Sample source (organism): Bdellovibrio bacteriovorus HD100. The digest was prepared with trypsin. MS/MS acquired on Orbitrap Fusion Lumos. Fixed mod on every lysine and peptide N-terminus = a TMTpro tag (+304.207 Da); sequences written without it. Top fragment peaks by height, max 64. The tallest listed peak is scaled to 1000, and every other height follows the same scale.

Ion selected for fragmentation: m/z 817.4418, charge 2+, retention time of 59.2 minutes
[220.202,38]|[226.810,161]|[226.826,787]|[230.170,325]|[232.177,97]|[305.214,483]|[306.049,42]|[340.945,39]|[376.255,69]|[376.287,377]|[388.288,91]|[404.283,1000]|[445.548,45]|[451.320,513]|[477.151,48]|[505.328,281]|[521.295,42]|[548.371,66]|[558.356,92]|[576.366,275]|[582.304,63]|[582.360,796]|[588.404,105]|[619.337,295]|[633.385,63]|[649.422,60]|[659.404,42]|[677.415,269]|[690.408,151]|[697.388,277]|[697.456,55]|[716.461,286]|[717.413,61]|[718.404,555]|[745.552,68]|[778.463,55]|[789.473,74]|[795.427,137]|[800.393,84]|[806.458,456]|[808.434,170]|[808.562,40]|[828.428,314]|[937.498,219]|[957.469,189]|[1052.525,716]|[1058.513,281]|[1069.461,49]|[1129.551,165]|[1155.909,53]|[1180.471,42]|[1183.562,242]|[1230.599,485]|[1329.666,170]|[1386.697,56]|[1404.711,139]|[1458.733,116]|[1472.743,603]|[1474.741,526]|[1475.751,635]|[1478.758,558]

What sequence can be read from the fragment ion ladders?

The precursor, m/z 817.4418 with charge state 2+, has neutral mass 1632.869 Da.

y series (read from the C-terminus; start 19.018, water plus a proton):
y1 451.320: +432.302 = K(+304.21)
y2 582.360: +131.040 = M
y3 697.388: +115.028 = D
y4 828.428: +131.040 = M
y5 957.469: +129.041 = E
y6 1058.513: +101.044 = T
y7 1129.551: +71.038 = A
y8 1230.599: +101.048 = T
MH+ minus the last y ion: 403.28 = V with the terminal +304.21

The b series is read from the N-terminus and starts from a proton (1.007):
b1 404.283: +403.276 = V with the terminal +304.21
b2 505.328: +101.045 = T
b3 576.366: +71.038 = A
b4 677.415: +101.049 = T
b5 806.458: +129.043 = E
b6 937.498: +131.040 = M
b7 1052.525: +115.027 = D
b8 1183.562: +131.037 = M
Last b -> MH+ - H2O (whole peptide): 432.30 = K(+304.21)

Peptide matched to the spectrum: VTATEMDMK, computed mass 1632.871 Da.

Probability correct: 99%
Peak identities:
305.214,tag ion
376.287,a_1
404.283,b_1
451.320,y_1
505.328,b_2
548.371,a_3
558.356,b_3-H2O
576.366,b_3
582.360,y_2
649.422,a_4
659.404,b_4-H2O
677.415,b_4
697.388,y_3
778.463,a_5
806.458,b_5
808.434,precursor-H2O++
828.428,y_4
937.498,b_6
957.469,y_5
1052.525,b_7
1058.513,y_6
1129.551,y_7
1183.562,b_8
1230.599,y_8